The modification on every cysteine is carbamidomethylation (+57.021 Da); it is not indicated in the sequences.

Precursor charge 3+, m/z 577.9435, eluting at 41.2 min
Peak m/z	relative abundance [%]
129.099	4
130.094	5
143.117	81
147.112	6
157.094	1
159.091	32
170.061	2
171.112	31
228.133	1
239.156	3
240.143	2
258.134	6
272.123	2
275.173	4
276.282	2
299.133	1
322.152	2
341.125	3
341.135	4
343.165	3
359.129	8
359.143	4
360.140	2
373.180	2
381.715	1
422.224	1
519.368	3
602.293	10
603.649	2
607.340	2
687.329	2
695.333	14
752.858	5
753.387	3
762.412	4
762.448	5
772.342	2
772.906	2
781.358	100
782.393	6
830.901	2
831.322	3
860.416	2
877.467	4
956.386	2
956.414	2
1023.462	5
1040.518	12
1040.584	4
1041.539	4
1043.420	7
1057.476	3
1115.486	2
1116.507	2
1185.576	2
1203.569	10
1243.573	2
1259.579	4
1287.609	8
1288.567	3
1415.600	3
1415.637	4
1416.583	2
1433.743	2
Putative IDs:
  AVGDWYYDRSPFQK (99%)
Elemental formula: C81H110N20O23; Calculated mass: 1730.8053 Da; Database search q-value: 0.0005; Stretches of unproven order: R9-P11
Annotated peaks: 147.112: y1+ | 275.173: y2+ | 422.224: y3+ | 762.412: y6+ | 381.715: y6++ | 877.467: y7+ | 1040.518: y8+ | 1203.569: y9+ | 602.293: y9++ | 695.333: y10++ | 752.858: y11++ | 781.358: y12++ | 830.901: y13++ | 171.112: b2+ | 228.133: b3+ | 343.165: b4+ | 129.099: y1-H2O+ | 860.416: y7-NH3+ | 1023.462: y8-NH3+ | 1185.576: y9-H2O+ | 772.342: y12-H2O++ | 143.117: a2+ | 157.094: internal VG | 272.123: internal VGD | 359.129: internal GDW | 159.091: immonium W | 1041.539: y8+ 13C

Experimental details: Sampled organism(s): Vitis vinifera. Sample details: material: leaf apoplastic fluid; extract: apoplastic proteins, methanol/ammonium acetate precipitated, in-gel trypsin digest. The peptides result from digestion with trypsin. Analysis was carried out on TripleTOF 6600.